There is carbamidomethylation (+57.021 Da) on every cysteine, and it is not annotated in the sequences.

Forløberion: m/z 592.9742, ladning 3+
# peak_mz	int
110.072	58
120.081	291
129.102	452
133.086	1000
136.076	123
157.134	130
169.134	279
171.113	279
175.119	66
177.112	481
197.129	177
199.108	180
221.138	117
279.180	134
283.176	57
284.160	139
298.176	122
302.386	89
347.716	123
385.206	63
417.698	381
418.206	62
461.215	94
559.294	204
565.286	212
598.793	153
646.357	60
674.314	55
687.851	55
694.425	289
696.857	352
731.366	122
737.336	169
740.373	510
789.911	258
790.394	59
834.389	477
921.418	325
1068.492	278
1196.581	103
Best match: TPVSPVKFSPGDFWGR
Reliability: confident
Runners-up: -
Mods: none; Formula: C84H121N21O22; Calculated mass: 1775.8995 Da; Error: +0.7 ppm; Intensity explained: 62%; Source protein: Ribosomal protein S6 kinase beta-1 (RPS6KB1, P23443); Residues: 444-459; Organism: Homo sapiens; Order not shown by the fragments: P5-V6, G11-D12, F13-G15
Annotated peaks:
ion	m/z
y1+	175.119
y4+	565.286
y6+	737.336
y7+	834.389
y7++	417.698
y8+	921.418
y8++	461.215
y9+	1068.492
y10+	1196.581
y10++	598.793
y12++	696.857
y13++	740.373
y14++	789.911
y15+++	559.294
b2+	199.108
b3+	298.176
b4+	385.206
y12-H2O++	687.851
y13-H2O++	731.366
a2+	171.113
int. PV-CO	169.134
int. PV	197.129
int. PVS	284.160
immonium F	120.081

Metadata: Sample source (organism): Homo sapiens. Experimental condition: material: cultured breast cancer cells. Proteolysis: trypsin. The method of fragmentation was HCD.